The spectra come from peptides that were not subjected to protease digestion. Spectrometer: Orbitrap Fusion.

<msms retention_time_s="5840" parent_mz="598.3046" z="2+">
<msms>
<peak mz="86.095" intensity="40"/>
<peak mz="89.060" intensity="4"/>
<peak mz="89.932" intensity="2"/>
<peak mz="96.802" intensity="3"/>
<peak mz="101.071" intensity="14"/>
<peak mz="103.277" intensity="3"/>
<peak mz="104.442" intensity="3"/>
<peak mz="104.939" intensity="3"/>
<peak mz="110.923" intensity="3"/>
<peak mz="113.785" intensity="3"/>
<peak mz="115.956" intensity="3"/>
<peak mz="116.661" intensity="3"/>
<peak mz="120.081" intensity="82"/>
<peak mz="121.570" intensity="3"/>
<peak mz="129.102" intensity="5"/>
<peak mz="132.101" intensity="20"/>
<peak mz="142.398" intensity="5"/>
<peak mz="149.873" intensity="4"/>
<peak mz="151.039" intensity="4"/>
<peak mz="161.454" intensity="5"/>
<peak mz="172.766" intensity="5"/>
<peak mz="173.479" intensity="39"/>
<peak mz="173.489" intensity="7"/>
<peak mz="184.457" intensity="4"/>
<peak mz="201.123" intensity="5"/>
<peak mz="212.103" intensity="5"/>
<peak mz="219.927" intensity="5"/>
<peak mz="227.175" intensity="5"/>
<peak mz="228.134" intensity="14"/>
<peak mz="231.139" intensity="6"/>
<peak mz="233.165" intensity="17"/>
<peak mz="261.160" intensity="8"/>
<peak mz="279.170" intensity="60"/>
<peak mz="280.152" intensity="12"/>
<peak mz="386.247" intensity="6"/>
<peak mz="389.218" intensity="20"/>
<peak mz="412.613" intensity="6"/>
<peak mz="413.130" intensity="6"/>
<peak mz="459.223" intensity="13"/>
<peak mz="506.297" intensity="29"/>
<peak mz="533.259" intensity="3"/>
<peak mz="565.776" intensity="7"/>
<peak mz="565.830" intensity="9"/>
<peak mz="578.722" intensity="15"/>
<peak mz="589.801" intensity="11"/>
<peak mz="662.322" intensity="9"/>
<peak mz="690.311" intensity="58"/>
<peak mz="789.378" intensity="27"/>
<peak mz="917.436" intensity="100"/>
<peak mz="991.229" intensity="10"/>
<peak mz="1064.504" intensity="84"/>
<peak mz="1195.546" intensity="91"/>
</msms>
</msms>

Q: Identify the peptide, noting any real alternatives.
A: FLQDGEVQFL
Match probability: 0.99

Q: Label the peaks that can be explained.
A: Imm-L/I 86.095, Imm-Q 101.071, Imm-F 120.081, y1 132.101, internal-VQ 228.134, a2 233.165, b2 261.160, y2 279.170, b3 389.218, y4 506.297, b6 690.311, b7 789.378, b8 917.436, b9 1064.504

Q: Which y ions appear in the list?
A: y1, y2 and y4.